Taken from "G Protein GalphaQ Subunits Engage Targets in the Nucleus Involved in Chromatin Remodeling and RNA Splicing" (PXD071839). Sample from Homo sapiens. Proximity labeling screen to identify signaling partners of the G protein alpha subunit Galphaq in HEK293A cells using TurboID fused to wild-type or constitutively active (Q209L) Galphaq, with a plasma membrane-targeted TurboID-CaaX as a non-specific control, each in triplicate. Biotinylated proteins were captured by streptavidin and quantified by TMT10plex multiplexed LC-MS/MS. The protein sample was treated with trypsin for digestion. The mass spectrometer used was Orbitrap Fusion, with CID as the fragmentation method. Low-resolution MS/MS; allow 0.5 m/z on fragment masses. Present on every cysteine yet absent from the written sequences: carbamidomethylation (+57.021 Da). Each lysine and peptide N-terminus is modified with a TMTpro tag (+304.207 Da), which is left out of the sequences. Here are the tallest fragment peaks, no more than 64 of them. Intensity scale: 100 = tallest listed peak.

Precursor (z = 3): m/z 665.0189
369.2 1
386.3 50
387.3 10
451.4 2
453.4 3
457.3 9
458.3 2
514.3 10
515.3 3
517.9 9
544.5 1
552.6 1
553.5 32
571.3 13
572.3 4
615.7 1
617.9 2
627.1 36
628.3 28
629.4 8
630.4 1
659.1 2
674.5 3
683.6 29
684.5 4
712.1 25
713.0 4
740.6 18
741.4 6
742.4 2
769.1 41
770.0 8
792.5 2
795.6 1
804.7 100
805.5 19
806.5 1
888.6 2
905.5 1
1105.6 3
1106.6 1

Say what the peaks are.
386.3 -> y4, 457.3 -> y5, 514.3 -> y6, 571.3 -> y7, 628.3 -> y8, 792.5 -> b5, 905.5 -> b6, 453.4 -> b6^2, 517.9 -> b7^2, 1105.6 -> b8, 553.5 -> b8^2, 627.1 -> b9^2, 683.6 -> b10^2, 712.1 -> b11^2, 740.6 -> b12^2, 769.1 -> b13^2, 804.7 -> b14^2, 674.5 -> b10-H2O^2, 387.3 -> y4 iso1, 458.3 -> y5 iso1, 515.3 -> y6 iso1, 572.3 -> y7 iso1, 629.4 -> y8 iso1, 1106.6 -> b8 iso1

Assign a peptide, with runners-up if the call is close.
TAADELEAFLGGGAPGGR (99%)